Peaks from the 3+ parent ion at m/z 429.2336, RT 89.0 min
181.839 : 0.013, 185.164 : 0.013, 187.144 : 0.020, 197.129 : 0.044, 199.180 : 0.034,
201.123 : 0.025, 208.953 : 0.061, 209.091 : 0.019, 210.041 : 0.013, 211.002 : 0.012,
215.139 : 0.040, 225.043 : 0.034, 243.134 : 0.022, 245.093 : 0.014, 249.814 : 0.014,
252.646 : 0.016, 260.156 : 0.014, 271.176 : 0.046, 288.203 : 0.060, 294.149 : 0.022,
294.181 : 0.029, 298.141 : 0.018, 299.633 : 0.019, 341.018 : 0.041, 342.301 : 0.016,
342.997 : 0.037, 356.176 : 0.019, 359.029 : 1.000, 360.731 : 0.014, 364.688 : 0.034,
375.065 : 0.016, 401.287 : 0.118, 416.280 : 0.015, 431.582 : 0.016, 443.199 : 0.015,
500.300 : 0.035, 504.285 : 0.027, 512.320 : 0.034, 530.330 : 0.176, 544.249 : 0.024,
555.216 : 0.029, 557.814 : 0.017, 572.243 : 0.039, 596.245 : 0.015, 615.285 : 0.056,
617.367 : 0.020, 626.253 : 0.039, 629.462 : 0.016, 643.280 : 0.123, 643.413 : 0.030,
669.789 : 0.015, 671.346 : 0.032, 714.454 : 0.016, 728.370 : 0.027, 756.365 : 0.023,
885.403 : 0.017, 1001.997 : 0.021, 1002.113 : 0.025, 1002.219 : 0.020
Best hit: GNDREALEIIR
Confidence: 0.99
Elemental formula: C53H92N18O19
Calculated monoisotopic mass: 1284.6786 Da
Precursor mass error: +0.3 ppm
Explained intensity: 33%
Source protein: Glutamate synthase, small subunit, putative (CT0282, Q8KFP0)
Residues: 53-63
Species: Chlorobaculum tepidum
Measured neutral mass: 1284.679 Da
Peaks accounted for:
| m/z | ion |
|---|---|
| 288.203 | y(2) |
| 401.287 | y(3) |
| 530.330 | y(4) |
| 643.413 | y(5) |
| 714.454 | y(6) |
| 500.300 | y(8)^2+ |
| 557.814 | y(9)^2+ |
| 443.199 | b(4) |
| 572.243 | b(5) |
| 643.280 | b(6) |
| 756.365 | b(7) |
| 885.403 | b(8) |
| 271.176 | y(2)-NH3 |
| 512.320 | y(4)-H2O |
| 555.216 | b(5)-NH3 |
| 626.253 | b(6)-NH3 |
| 544.249 | a(5) |
| 615.285 | a(6) |
| 728.370 | a(7) |

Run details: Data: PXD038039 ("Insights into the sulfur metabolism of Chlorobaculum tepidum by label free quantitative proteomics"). Source species: Chlorobaculum tepidum TLS. Sample details: material: whole cell lysate; time: 40 hours post incubation. Digestion protease: trypsin. Fragmentation by HCD.